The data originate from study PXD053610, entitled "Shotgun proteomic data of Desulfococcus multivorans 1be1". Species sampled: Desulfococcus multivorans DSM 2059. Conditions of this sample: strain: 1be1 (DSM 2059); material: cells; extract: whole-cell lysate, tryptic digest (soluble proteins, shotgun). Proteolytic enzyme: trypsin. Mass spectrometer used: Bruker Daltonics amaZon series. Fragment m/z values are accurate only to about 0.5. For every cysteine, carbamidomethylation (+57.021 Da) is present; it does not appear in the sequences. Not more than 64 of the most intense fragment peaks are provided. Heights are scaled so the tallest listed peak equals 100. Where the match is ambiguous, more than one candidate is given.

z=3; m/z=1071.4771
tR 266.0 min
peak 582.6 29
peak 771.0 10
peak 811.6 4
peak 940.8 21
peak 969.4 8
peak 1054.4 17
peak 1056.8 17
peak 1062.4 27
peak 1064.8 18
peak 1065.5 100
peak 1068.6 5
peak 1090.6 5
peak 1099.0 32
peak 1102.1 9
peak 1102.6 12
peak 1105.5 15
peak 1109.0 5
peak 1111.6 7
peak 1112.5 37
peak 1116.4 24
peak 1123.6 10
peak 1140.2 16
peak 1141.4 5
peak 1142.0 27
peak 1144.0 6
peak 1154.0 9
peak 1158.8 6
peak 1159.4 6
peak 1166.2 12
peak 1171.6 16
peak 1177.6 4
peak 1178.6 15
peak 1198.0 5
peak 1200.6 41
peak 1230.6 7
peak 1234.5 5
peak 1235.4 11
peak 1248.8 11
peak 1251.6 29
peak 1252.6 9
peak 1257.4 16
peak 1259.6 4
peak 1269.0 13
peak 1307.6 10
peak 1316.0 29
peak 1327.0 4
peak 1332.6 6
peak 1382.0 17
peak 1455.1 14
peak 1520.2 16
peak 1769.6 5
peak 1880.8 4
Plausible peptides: {"MGADWVANFLETGFEVIGYDANTEMFER": 0.60, "something unlisted": 0.40}
Precursor neutral mass: 3211.409 Da
Marked peaks:
- y9, 1112.5
- y11, 1332.6
- y18++, 1054.4
- y23++, 1327.0
- b10, 1105.5
- b11, 1234.5
- b17, 1880.8
- b17++, 940.8
- b18++, 969.4
- b21++, 1144.0
- b22++, 1200.6
- b23++, 1251.6
- b24++, 1316.0
- b25++, 1382.0
- b26++, 1455.1
- y10-H2O, 1257.4
- y19-H2O++, 1102.1
- prec-H2O+++, 1065.5